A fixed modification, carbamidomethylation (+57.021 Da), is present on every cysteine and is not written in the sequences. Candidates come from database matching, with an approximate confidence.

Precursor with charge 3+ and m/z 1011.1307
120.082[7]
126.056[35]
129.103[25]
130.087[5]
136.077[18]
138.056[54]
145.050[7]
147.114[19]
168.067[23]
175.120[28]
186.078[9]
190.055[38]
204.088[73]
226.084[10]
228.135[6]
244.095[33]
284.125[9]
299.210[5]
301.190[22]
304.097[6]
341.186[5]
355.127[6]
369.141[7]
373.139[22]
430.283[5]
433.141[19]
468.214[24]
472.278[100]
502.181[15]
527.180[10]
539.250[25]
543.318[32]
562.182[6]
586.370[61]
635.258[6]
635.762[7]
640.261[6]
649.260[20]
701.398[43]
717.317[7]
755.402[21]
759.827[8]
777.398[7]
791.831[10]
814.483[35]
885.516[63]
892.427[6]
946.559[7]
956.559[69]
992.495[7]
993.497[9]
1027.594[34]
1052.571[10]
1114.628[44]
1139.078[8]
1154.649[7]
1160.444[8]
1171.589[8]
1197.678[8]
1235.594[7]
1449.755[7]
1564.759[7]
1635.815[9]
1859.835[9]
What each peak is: 175.12 y1, 430.28 y4, 586.37 y6, 701.40 y7, 814.48 y8, 885.52 y9, 956.56 y10, 1027.59 y11, 1114.63 y12, 1449.76 y15, 1564.76 y16, 1635.82 y17, 1235.59 y24^2, 190.06 b1, 304.10 b2, 433.14 b3, 562.18 b4, 1160.44 b9, 649.26 b10^2, 791.83 b13^2, 992.50 y20-NH3^2, 369.14 b3-CH4SO, 640.26 b10-H2O^2, 226.08 NE-H2O internal, 228.14 GVA internal, 244.10 NE internal, 341.19 PDK internal, 355.13 NEE-H2O internal, 373.14 NEE internal, 502.18 NEEE internal
Sequence: [Acetyl]-M[Oxidation]NEEEPDKEHVADSTM[Oxidation]SAAAIDGVAALR
Assignment confidence: firm, 99%
Modified residues: acetylation on the N-terminus, oxidation on M1 and oxidation on M16
Calculated monoisotopic mass: 3030.3546 Da
Mass error: +5.2 ppm
Matched intensity: 50%
Bonds covered: 18 of 27
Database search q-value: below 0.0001
Protein match: Pyridoxal phosphate homeostasis protein (At1g11930, Q944L8)
Residues: 1-28
Species: Arabidopsis thaliana
Order not fixed by the main ion series: E5-E9, S14-M16, G23-V24, A25-L27

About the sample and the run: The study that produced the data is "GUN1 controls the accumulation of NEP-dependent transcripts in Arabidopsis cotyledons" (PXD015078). The sample was sourced from Arabidopsis thaliana. The sample: strain: Col-0; genotype: wild type; material: seedlings (cotyledons); treatment: lincomycin; time: 6 days after sowing; extract: soluble protein fraction. The proteins had been digested by trypsin. Run on Q Exactive.